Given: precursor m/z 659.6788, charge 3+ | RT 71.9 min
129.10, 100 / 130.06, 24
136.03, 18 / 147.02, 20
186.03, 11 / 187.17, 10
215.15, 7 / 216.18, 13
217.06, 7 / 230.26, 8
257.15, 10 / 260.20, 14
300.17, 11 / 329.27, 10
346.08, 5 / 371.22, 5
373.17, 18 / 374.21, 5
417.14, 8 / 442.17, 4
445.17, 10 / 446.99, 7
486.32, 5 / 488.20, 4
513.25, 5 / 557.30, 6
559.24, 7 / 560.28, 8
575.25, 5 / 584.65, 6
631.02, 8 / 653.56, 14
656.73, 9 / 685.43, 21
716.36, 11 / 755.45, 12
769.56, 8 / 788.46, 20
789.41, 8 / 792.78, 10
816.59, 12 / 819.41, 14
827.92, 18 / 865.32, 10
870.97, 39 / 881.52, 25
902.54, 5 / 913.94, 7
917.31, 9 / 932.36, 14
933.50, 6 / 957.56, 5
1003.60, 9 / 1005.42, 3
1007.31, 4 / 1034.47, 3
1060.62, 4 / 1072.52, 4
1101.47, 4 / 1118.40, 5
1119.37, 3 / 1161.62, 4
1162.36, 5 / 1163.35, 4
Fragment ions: 147.02 is y1, 260.20 is y2, 373.17 is y3, 486.32 is y4, 716.36 is y6, 819.41 is y7, 932.36 is y8, 1060.62 is y9, 1161.62 is y10, 881.52 is y15^2, 216.18 is b2, 230.26 is b4^2, 917.31 is b8, 129.10 is y1-18, 442.17 is b4-17, 631.02 is y16^3 or b11^2, 816.59 is b7 or y14^2, 374.21 is y3 M+1, 933.50 is y8 M+1
Rank 1: SKENDELTKICDDLILK - very high, 99%
Modifications: none | Theoretical neutral mass: 1976.0136 Da | Precursor mass error: +0.5 ppm | Cleavages seen: 11 of 16 | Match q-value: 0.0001 | Precursor neutral mass: 1976.015 Da

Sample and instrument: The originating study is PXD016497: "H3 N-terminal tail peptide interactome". Sample: Xenopus laevis. Conditions of this sample: material: egg extract; extract: biotinylated H3.3 N-terminal tail peptide pull-down, streptavidin beads. Proteins were subjected to digestion with trypsin. Mass spectrometer: Orbitrap Fusion. Fragmentation method: HCD. MS2 resolution: low (0.5 m/z tolerance).